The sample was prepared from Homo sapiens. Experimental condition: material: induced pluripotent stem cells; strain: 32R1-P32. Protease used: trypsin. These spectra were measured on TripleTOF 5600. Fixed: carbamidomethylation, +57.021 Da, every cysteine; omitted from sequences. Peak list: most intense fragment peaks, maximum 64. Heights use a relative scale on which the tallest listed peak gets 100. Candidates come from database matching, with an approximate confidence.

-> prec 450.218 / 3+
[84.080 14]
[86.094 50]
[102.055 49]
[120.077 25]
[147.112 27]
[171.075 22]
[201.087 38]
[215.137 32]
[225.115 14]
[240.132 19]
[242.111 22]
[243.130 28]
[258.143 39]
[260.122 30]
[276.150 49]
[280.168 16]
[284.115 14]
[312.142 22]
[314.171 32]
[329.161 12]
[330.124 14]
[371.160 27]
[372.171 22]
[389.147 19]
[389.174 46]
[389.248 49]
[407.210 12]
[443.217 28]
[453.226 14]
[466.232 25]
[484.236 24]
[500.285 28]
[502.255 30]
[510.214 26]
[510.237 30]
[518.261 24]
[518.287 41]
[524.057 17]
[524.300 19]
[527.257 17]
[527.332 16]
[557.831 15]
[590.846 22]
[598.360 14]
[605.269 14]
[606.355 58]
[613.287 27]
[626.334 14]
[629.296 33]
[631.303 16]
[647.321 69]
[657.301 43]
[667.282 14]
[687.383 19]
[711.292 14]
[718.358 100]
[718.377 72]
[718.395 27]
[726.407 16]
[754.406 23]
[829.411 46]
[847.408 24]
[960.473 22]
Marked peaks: 147.112 is y1; 276.150 is y2; 518.287 is y4; 647.321 is y5; 718.358 is y6; 847.408 is y7; 960.473 is y8; 260.122 is b3; 389.174 is b4; 502.255 is b5; 631.303 is b6; 258.143 is y2-H2O; 171.075 is b2-H2O; 242.111 is b3-H2O; 371.160 is b4-H2O; 484.236 is b5-H2O; 613.287 is b6-H2O; 314.171 is internal AEL; 84.080 is immonium K-NH3; 86.094 is immonium L/I; 102.055 is immonium E
Proposed peptide: STAELEAEELEK 99%
Modified residues: none | Calculated mass: 1347.6406 Da | Intensity explained: 43% | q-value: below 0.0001 | Neutral mass: 1347.632 Da